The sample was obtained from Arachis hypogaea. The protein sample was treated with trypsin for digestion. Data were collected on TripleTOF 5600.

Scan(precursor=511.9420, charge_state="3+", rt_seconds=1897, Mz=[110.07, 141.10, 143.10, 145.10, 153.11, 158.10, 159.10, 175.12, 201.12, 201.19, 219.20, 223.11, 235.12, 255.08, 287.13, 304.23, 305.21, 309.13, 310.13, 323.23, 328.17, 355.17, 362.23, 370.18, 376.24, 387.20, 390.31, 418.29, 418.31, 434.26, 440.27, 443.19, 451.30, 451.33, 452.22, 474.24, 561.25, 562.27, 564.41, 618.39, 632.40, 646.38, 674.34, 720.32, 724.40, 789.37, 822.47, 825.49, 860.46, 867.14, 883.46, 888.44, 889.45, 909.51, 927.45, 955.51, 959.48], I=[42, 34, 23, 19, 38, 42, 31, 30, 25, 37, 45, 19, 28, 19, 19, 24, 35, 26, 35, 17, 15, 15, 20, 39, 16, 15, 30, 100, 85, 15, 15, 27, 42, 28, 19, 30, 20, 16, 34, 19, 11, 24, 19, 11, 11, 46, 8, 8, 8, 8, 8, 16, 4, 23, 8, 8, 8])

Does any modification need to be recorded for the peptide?
Yes, an iTRAQ 8-plex tag on the N-terminus.

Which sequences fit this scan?
1. (itraq8)-LPMVDLSSPDR, probability 99%

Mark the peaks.
y1 (175.12), y3 (387.20), y5 (561.25), y6 (674.34), y7 (789.37), y8 (888.44), b1 (418.29), b3 (646.38), a1 (390.31), a3 (618.39)

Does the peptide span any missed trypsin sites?
Missed sites: 0.

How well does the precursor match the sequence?
Taking 511.9465 as the calculated m/z, the error equals -8.7 ppm.

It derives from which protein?
Fe2OG dioxygenase domain-containing protein (Ahy_A01g002921, A0A445ERT9), residues 7 to 17; number of other genes with the same peptide: 1.

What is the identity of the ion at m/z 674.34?
The signal at m/z 674.34 corresponds to y6, namely the last 6 residues (LSSPDR), charge 1+.